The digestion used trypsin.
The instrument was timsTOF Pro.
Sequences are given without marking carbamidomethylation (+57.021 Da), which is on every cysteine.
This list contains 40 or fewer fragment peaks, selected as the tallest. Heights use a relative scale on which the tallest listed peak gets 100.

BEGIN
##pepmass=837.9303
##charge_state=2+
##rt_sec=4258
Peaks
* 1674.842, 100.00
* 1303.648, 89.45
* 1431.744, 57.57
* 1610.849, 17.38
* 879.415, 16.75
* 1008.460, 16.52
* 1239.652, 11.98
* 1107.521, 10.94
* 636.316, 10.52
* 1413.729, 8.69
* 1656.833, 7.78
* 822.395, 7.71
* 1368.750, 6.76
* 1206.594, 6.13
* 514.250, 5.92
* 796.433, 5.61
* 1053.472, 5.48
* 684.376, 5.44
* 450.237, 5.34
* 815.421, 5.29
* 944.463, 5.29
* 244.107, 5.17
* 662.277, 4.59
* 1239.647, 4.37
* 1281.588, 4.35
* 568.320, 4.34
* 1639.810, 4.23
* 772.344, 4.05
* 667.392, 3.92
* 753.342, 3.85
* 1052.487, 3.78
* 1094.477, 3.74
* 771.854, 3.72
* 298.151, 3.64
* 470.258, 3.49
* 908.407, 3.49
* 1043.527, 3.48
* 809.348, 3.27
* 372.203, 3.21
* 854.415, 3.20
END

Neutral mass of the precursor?
1673.846 Da = 2 × (m/z − 1.00728).

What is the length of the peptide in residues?
Peptide length = 14 residues.

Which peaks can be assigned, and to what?
- 450.24: y4+
- 636.32: y5+ +W
- 822.40: y6+ +W
- 879.42: y7+ +G
- 1008.46: y8+ +E
- 1107.52: y9+ +V
- 1206.59: y10+ +V
- 1303.65: y11+ +P
- 1431.74: y12+ +K
- 244.11: b2+ +GW
- 372.20: b3+ +K
- 568.32: b5+ +PV
- 667.39: b6+ +V
- 796.43: b7+ +E
- 815.42: y7-CH4SO+
- 944.46: y8-CH4SO+
- 1043.53: y9-CH4SO+
- 1239.65: y11-CH4SO+
- 1413.73: y12-H2O+
- 1674.84: precursor+

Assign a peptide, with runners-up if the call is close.
GWKPVVEGWWGM[+15.9949]VK (confidence 99%)

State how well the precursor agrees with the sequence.
By calculation the m/z is 837.9267, which means an error of +4.3 ppm.

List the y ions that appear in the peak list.
y4, y5, y6, y7, y8, y9, y10, y11 and y12.

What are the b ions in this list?
b2, b3, b5, b6 and b7.

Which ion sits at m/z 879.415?
The peak at m/z 879.415 belongs to y7+, i.e. the last 7 residues (GWWGMVK), charge 1+.